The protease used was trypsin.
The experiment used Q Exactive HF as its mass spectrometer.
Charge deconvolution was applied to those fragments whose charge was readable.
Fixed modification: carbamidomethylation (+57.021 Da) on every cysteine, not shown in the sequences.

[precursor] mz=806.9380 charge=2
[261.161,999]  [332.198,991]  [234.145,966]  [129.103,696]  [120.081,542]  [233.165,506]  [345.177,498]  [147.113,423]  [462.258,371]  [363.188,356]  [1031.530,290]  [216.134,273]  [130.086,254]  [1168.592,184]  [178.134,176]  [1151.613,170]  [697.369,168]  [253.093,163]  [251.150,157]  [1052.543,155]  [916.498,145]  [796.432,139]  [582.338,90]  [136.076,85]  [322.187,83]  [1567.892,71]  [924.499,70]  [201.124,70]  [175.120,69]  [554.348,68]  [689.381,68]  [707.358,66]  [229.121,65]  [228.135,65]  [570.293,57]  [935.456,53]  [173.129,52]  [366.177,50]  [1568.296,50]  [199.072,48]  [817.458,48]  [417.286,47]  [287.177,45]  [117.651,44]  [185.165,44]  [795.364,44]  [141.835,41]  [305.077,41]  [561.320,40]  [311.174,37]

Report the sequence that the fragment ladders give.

For precursor m/z 806.9380 and charge 2+: neutral mass 1611.861 Da.

We read the y series from the C-terminus, starting from water plus a proton (19.018):
y1 147.113: +128.095 = K
y2 234.145: +87.032 = S
y3 363.188: +129.043 = E
y4 462.258: +99.070 = V
y5 561.320: +99.062 = V
y6 689.381: +128.061 = Q
y8 916.498: +227.117 = a gap that could be L/I + N, or Q + V
y9 1031.530: +115.032 = D
y10 1168.592: +137.062 = H
What remains between the final y ion and the whole peptide (MH+)? 444.28 = a gap, not read here

b-ion series, N-terminus onward, starting at 1.007 (a proton):
b2 261.161: +260.154 = a gap that could be F + L/I
b3 332.198: +71.037 = A
b5 582.338: +250.140 = a gap that could be H + L/I
b6 697.369: +115.031 = D
b7 796.432: +99.063 = V
b8 924.499: +128.067 = Q
b9 1052.543: +128.044 = Q
b10 1151.613: +99.070 = V

b 332.198 plus y 1168.592 differs from the neutral mass plus two protons by 113.09 = L/I

That gives [260.154 Da]ALHDVQQVVESK; these steps do not settle the rest. L is written for L/I.

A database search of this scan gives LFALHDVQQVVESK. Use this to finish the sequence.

Gap 260.154 -> LF (260.152)
The peptide's calculated mass is 1611.862 Da.

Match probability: 0.99
Peak assignments: 261.161 = b2 | 332.198 = b3 | 234.145 = y2 | 129.103 = y1-H2O | 120.081 = imm F | 233.165 = a2 | 345.177 = y3-H2O | 147.113 = y1 | 462.258 = y4 | 363.188 = y3 | 1031.530 = y9 | 216.134 = y2-H2O | 130.086 = y1-NH3 | 1168.592 = y10 | 1151.613 = b10 | 697.369 = b6 | 253.093 = internal HD | 251.150 = internal LH | 1052.543 = b9 | 916.498 = y8 | 796.432 = b7 | 582.338 = b5 | 322.187 = internal ALH | 924.499 = b8 | 689.381 = y6 | 228.135 = internal VQ | 366.177 = internal LHD | 561.320 = y5